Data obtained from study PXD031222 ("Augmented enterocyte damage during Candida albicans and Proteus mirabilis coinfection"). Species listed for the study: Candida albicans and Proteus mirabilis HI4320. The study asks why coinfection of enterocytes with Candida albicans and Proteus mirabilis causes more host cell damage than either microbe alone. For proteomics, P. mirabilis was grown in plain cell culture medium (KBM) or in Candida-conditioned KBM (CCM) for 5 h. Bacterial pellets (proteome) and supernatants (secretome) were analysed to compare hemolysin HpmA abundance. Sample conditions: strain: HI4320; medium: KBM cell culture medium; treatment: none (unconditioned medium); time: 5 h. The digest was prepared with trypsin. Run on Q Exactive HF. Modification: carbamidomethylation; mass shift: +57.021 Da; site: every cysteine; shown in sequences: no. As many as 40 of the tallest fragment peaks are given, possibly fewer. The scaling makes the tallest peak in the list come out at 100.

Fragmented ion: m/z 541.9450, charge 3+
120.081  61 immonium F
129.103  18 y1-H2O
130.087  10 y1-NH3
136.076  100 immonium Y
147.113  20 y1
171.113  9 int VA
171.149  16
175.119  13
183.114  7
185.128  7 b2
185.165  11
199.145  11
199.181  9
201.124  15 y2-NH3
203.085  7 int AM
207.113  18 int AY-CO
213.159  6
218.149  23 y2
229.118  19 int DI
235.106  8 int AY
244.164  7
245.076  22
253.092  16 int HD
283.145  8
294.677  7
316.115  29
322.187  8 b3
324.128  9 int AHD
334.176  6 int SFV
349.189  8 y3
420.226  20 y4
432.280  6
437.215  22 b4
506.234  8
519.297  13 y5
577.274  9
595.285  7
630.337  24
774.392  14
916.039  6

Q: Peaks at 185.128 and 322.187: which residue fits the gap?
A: The match is histidine (H): gap 137.059, residue mass 137.059.

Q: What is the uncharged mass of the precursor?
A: A neutral mass of 1622.813 Da follows from (m/z − 1.00728) × 3.

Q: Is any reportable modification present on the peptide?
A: No, nothing to report.

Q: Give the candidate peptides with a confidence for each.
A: IAHDISAYSFVAMAK - 0.99

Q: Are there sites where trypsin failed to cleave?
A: No, none.